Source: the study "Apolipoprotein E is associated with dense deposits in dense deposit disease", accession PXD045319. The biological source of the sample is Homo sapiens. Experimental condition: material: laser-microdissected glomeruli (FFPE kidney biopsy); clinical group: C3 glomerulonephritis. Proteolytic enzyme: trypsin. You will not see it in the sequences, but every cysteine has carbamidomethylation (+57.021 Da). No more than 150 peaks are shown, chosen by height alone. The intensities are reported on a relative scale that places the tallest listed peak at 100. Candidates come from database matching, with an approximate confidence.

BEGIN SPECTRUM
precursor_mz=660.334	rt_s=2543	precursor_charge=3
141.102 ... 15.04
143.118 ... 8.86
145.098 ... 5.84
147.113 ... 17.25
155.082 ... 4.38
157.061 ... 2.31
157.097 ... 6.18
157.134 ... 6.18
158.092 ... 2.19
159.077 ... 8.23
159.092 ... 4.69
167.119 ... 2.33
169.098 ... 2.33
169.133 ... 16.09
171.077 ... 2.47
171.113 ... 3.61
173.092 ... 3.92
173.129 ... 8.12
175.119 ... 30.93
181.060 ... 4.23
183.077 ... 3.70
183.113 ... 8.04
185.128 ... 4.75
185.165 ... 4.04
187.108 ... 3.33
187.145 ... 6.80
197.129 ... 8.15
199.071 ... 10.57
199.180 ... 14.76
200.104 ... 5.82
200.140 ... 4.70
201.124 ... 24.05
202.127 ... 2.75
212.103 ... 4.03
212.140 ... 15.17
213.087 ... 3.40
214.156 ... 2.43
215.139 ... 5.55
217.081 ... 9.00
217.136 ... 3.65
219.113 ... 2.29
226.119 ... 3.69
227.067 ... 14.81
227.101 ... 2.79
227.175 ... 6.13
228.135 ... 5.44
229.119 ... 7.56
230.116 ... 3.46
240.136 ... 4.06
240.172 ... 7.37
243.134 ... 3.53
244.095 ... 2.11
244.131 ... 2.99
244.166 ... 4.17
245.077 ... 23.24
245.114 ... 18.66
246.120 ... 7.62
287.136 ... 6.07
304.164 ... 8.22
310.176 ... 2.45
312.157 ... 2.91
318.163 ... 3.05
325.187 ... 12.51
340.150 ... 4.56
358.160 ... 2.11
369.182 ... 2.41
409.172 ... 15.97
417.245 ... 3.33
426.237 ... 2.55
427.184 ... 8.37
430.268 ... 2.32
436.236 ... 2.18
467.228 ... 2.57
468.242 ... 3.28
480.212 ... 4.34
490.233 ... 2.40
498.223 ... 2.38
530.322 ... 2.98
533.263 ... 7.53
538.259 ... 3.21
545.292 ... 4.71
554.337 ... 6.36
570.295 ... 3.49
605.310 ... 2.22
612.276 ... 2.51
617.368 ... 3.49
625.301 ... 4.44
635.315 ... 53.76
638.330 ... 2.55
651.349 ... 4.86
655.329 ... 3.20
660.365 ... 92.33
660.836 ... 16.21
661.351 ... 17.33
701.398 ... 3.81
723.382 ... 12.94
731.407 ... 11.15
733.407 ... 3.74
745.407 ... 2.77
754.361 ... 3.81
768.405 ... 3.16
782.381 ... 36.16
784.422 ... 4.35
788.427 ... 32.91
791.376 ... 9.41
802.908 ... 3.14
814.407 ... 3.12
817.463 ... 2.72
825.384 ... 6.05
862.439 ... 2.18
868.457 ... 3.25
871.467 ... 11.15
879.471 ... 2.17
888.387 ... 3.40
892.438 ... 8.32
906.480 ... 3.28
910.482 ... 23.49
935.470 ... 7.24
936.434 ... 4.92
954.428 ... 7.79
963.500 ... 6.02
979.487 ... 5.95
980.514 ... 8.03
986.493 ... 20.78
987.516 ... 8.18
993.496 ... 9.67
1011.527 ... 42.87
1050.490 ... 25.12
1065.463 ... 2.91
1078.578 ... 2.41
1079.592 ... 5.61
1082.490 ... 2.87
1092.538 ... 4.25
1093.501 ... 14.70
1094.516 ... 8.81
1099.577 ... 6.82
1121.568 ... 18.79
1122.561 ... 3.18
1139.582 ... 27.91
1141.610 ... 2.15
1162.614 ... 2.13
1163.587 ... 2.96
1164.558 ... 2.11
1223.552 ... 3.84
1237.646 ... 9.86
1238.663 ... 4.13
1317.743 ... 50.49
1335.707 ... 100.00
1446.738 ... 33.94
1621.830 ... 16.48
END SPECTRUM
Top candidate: EDLSAQPVQTKFPAYER - 99%
Monoisotopic mass: 1977.9796 Da
Matched intensity: 45%
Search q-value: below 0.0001
Taxon: Homo sapiens
Residues the ladder does not order: E1-D2, S4-Q6, P7-V8
Peak assignments: [(141.102, "internal-PA-CO"), (158.092, "y1-NH3"), (159.077, "internal-SA"), (169.098, "internal-PA"), (169.133, "internal-PV-CO"), (173.129, "internal-LS-CO"), (175.119, "y1"), (183.113, "internal-LS-H2O"), (197.129, "internal-PV"), (200.104, "internal-AQ"), (200.140, "internal-VQ-CO"), (201.124, "internal-LS"), (202.127, "internal-LS isotope"), (212.103, "internal-QT-H2O"), (217.081, "a2"), (226.119, "internal-QP"), (227.067, "b2-H2O"), (228.135, "internal-VQ"), (229.119, "internal-DL"), (230.116, "internal-QT"), (245.077, "b2"), (287.136, "y2-NH3"), (304.164, "y2"), (318.163, "y5^2+"), (325.187, "internal-QPV"), (340.150, "b3-H2O"), (358.160, "b3"), (426.237, "internal-PVQT"), (427.184, "b4-H2O"), (467.228, "y3"), (498.223, "b5-H2O"), (538.259, "y4"), (570.295, "y9^2+"), (635.315, "y5"), (701.398, "internal-PVQTKF"), (723.382, "y12-H2O^2+"), (782.381, "y6"), (802.908, "y14-NH3^2+"), (910.482, "y7"), (1011.527, "y8"), (1121.568, "y9-H2O"), (1122.561, "y9-H2O isotope"), (1139.582, "y9"), (1335.707, "y11"), (1446.738, "y12-NH3"), (1621.830, "y14")]